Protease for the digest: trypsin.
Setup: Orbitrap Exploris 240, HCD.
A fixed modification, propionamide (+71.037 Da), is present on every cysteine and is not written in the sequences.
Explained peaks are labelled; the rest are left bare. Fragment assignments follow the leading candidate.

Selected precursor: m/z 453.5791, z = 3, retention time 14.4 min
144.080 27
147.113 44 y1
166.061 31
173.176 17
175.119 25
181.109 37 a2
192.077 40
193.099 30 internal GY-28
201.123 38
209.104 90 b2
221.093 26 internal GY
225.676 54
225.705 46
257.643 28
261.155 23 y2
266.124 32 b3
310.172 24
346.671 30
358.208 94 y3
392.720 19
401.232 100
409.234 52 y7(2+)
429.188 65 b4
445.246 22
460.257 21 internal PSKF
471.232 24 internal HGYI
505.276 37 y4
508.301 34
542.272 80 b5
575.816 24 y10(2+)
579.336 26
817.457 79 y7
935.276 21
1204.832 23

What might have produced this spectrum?
AHGYIPSKFPNK (very high, 99%)

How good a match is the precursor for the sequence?
theoretical_mz=453.5787; error=+0.9 ppm.